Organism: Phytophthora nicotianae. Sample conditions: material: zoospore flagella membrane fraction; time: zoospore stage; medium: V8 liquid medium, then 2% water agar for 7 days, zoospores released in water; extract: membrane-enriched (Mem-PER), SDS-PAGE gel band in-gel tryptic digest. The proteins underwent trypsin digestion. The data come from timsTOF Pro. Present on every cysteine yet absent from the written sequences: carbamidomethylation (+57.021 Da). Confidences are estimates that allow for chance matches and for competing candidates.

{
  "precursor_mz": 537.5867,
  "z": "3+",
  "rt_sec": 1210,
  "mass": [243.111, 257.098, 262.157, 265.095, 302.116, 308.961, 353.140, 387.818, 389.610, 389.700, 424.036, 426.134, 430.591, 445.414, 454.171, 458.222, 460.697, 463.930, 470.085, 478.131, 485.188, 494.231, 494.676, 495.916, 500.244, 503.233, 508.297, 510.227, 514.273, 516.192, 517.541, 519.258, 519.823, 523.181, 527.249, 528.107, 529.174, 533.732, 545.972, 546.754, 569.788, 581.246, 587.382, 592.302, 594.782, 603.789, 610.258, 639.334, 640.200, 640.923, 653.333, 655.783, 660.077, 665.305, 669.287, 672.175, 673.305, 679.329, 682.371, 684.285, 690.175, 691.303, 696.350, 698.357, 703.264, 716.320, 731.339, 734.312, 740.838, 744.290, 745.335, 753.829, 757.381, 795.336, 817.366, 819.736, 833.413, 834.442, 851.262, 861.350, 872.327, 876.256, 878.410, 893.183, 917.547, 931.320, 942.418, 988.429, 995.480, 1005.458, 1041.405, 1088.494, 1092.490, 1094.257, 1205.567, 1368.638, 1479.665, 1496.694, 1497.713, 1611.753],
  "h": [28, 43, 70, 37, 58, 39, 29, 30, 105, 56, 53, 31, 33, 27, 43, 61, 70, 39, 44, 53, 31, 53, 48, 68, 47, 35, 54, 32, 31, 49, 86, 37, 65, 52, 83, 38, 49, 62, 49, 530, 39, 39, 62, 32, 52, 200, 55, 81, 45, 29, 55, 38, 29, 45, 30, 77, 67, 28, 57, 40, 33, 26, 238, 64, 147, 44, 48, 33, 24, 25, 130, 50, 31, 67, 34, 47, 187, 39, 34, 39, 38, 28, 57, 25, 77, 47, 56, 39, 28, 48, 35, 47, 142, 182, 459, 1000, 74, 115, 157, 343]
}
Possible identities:
#1 NQYLSDGHGMVFSR | 0.99
Modified residues: none | Intensity explained: 41% | Cleavages seen: 9 of 13 | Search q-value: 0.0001 | Order taken from the database: D6-G7, V11-R14
Peak identities: 508.297 -> y4; 639.334 -> y5; 696.350 -> y6; 833.413 -> y7; 1005.458 -> y9; 503.233 -> y9(2+); 1092.490 -> y10; 546.754 -> y10(2+); 1205.567 -> y11; 1368.638 -> y12; 1496.694 -> y13; 243.111 -> b2; 519.258 -> b4; 679.329 -> y6-NH3; 988.429 -> y9-NH3; 494.231 -> y9-H2O(2+); 594.782 -> y11-NH3(2+); 1479.665 -> y13-NH3